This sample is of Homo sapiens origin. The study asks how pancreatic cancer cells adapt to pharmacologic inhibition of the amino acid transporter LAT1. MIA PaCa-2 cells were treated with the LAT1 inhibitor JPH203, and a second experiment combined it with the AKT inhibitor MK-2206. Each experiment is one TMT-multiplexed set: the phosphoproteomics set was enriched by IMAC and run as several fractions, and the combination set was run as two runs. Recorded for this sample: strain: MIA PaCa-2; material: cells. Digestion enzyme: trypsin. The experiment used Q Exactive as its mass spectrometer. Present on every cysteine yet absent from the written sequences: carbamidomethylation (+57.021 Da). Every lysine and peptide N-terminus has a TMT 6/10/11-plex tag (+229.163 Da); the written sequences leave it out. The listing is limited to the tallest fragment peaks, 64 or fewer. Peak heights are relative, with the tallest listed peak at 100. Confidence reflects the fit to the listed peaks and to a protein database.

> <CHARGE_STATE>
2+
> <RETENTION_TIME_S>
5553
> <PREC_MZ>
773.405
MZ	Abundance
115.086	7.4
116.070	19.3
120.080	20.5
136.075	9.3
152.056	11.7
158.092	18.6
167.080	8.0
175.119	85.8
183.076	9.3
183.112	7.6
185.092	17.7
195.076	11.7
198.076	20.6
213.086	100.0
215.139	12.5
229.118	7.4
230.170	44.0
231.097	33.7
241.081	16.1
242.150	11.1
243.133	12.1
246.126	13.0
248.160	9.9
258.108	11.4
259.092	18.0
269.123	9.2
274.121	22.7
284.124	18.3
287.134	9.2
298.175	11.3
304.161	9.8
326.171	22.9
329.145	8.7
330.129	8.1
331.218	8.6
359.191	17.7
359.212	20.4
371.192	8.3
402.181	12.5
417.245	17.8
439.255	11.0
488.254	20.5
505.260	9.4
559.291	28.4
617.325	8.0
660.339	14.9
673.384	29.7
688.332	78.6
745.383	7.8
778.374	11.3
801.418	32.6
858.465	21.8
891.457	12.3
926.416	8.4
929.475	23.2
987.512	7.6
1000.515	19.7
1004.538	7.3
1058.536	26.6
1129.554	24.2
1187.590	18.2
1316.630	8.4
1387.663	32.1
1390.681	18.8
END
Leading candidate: EEAEIQAELER
Confidence: very strong, 99%
Modifications: only the fixed ones; Theoretical neutral mass: 1544.7885 Da; Explained intensity: 47%; Bond coverage: 10 of 10; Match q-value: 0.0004; Measured neutral mass: 1544.795 Da; Order not shown by the fragments: none
Marked peaks: 158.09 y1-NH3 | 175.12 y1 | 230.17 intact tag | 287.13 y2-NH3 | 304.16 y2 | 329.15 int. QAE | 330.13 int. EAE | 331.22 a1 | 359.21 b1 | 371.19 int. EIQ | 417.25 y3 | 488.25 b2 | 559.29 b3 | 617.33 y5 | 660.34 a4 | 688.33 b4 | 745.38 y6 | 801.42 b5 | 858.47 y7 | 929.48 b6 | 987.51 y8 | 1000.52 b7 | 1058.54 y9 | 1129.55 b8 | 1187.59 y10